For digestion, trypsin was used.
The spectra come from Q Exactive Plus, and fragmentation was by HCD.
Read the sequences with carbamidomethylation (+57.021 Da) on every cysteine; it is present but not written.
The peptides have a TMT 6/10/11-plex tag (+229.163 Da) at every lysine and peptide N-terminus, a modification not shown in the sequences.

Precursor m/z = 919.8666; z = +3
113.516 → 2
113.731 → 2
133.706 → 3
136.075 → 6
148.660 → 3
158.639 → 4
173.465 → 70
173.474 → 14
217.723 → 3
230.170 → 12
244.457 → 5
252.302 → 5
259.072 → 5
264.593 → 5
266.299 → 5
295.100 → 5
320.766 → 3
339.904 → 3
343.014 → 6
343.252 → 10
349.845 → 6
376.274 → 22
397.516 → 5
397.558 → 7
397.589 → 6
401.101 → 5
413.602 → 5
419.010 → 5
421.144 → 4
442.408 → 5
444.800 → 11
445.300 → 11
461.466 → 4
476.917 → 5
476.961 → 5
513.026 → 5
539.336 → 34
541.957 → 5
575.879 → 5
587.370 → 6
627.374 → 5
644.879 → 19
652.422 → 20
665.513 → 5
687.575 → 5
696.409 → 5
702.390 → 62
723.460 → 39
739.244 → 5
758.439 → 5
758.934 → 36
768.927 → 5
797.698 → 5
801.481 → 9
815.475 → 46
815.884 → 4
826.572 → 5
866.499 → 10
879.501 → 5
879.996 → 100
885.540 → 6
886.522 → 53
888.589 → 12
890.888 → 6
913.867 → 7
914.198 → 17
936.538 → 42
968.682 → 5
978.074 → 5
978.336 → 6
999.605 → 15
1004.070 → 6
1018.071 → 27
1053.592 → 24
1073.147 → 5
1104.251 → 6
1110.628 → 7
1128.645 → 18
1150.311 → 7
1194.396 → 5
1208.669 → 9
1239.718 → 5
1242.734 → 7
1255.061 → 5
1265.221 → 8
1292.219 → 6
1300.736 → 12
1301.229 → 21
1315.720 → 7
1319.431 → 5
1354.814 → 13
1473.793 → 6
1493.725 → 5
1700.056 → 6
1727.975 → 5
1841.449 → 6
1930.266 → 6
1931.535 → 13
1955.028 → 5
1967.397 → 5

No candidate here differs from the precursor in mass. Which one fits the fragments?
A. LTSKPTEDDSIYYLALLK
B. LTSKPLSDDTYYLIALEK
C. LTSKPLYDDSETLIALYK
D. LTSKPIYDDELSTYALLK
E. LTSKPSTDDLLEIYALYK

Candidate E: LTSKPSTDDLLEIYALYK.

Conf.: 99%
Peak labels: y1 +K = 376.274 | y2 +Y = 539.336 | y3 +L = 652.422 | y4 +A = 723.460 | y5 +Y = 886.522 | y6 +I = 999.605 | y7 +E = 1128.645 | y9 +LL = 1354.814 | b1 +L = 343.252 | b4 +TSK = 888.589 | b4^2+ = 444.800 | b7^2+ +PST = 587.370 | b8^2+ +D = 644.879 | b9^2+ +D = 702.390 | b10^2+ +L = 758.934 | b11^2+ +L = 815.475 | b12^2+ +E = 879.996 | b13^2+ +I = 936.538 | b14^2+ +Y = 1018.071 | b15^2+ +A = 1053.592 | y7-18 = 1110.628 | precursor-18^3+ = 913.867 | precursor-17^3+ = 914.198 | Y immonium = 136.075 | intact tag = 230.170 | b4^2+ isotope = 445.300